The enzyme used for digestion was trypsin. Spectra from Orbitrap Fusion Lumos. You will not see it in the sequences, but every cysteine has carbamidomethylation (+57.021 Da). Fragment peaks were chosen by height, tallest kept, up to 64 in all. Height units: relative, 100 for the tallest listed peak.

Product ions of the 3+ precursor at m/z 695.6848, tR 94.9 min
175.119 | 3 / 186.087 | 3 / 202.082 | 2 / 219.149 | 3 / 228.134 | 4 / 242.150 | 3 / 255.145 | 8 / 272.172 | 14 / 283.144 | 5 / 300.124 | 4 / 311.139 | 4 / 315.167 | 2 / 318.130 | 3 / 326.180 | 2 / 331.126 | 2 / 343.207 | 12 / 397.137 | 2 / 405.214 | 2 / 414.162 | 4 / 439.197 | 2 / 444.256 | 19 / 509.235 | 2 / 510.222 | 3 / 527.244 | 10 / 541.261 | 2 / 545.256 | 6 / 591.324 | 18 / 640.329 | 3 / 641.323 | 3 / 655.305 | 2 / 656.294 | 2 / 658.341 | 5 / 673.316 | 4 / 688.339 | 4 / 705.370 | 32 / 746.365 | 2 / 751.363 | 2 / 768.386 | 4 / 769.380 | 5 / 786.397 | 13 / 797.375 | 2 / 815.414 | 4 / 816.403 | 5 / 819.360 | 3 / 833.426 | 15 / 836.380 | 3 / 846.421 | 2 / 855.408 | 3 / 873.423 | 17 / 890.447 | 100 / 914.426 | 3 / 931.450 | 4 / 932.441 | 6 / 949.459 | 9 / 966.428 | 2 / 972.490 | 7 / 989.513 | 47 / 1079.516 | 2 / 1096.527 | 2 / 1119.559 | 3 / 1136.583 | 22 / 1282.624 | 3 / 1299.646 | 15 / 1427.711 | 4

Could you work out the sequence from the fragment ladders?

Neutral precursor mass: 2084.033 Da, from m/z 695.6848 at charge 3+.

y ions in order from the C-terminus, measured from water plus a proton (19.018):
y1 175.119: +156.101 = R
y2 272.172: +97.053 = P
y3 343.207: +71.035 = A
y4 444.256: +101.049 = T
y5 591.324: +147.068 = F
y6 705.370: +114.046 = N
y7 833.426: +128.056 = Q
y8 890.447: +57.021 = G
y9 989.513: +99.066 = V
y10 1136.583: +147.070 = F
y11 1299.646: +163.063 = Y
y12 1427.711: +128.065 = Q
From: last y ion; to: whole peptide (MH+); difference: 657.33 = a stretch that the mass alone does not identify

b ladder, read from the N-terminal end, beginning with a proton (1.007):
b2 228.134: +227.127 = a gap (could be A + R, or L/I + N, or Q + V, in either order)
b3 315.167: +87.033 = S
b5 545.256: +230.089 = a gap (could be E + T, or M + V, in either order)
b6 658.341: +113.085 = L/I
b7 786.397: +128.056 = Q
b8 949.459: +163.062 = Y
b9 1096.527: +147.068 = F

Together the steps give {227.127}S{230.089}LQYFVGQNFTAPR, with each open stretch written as its mass. L = Leu or Ile.

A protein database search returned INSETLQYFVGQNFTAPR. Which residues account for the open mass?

IN accounts for the 227.127 gap (calc. 227.127).
ET accounts for the 230.089 gap (calc. 230.090).
Whole peptide: calculated 2084.033 Da, measured 2084.033.

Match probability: 99%
Marked peaks:
175.119: y1 +R
272.172: y2 +P
343.207: y3 +A
444.256: y4 +T
591.324: y5 +F
705.370: y6 +N
833.426: y7 +Q
890.447: y8 +G
989.513: y9 +V
1136.583: y10 +F
1299.646: y11 +Y
1427.711: y12 +Q
228.134: b2 +IN
315.167: b3 +S
545.256: b5 +ET
658.341: b6 +L
786.397: b7 +Q
949.459: b8 +Y
1096.527: b9 +F
255.145: y2-NH3
326.180: y3-NH3
688.339: y6-NH3
815.414: y7-H2O
816.403: y7-NH3
873.423: y8-NH3
972.490: y9-NH3
1119.559: y10-NH3
1282.624: y11-NH3
527.244: b5-H2O
640.329: b6-H2O
768.386: b7-H2O
769.380: b7-NH3
931.450: b8-H2O
932.441: b8-NH3
186.087: int. GQ
202.082: int. NS
242.150: int. LQ
283.144: int. YF-CO
311.139: int. YF
318.130: int. SET
331.126: int. NSE
405.214: int. LQY
439.197: int. QYF